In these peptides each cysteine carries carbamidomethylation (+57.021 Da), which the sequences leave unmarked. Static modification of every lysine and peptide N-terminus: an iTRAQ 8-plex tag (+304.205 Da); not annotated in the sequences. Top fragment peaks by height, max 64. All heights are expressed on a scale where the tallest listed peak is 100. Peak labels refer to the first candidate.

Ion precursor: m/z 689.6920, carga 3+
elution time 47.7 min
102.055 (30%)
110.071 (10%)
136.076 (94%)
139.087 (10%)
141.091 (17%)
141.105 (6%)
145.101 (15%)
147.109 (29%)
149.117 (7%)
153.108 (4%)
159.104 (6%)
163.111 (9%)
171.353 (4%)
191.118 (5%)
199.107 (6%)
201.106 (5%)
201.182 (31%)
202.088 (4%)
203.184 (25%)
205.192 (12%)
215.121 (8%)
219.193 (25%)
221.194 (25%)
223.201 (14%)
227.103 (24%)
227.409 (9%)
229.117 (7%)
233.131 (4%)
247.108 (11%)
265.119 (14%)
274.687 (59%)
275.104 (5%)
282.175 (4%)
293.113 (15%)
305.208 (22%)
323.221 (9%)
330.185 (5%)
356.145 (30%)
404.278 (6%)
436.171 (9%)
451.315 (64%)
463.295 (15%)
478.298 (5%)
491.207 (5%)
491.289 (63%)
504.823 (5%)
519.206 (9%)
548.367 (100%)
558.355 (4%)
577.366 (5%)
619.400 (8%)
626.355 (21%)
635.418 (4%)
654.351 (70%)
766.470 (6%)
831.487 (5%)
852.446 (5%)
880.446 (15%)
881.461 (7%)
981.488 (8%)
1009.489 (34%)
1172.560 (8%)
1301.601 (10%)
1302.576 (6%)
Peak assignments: 451.315 [y1 +K] | 548.367 [y2 +P] | 274.687 [y2^2] | 619.400 [y3 +A] | 766.470 [y4 +F] | 491.289 [b1 +W] | 654.351 [b2 +Y] | 880.446 [b4 +PE] | 1009.489 [b5 +E] | 1172.560 [b6 +Y] | 1301.601 [b7 +E] | 463.295 [a1] | 626.355 [a2] | 852.446 [a4] | 981.488 [a5] | 199.107 [internal PE-28] | 227.103 [internal PE] | 265.119 [internal EY-28] | 293.113 [internal EY] | 356.145 [internal PEE] | 519.206 [internal YPEE] | 102.055 [imm E] | 136.076 [imm Y]
ID: WYPEEYEFAPK, 0.99
PTMs: only the fixed ones | Chemical formula: C86[13C]14H139N19[15N]2O26 | Monoisotopic mass: 2066.0611 Da | Explained intensity: 63% | Bonds covered: 9 of 10 | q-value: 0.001 | Precursor neutral mass: 2066.054 Da | Residues whose order the peaks leave open: P3-E4

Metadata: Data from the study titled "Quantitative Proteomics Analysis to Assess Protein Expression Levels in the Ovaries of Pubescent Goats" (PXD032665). The specimen is from Capra hircus. Conditions of this sample: strain: Anhui white goat; material: ovary; itraq mix: prepubertal and pubertal ovaries. The peptides result from digestion with trypsin. The instrument in this experiment was Q Exactive HF.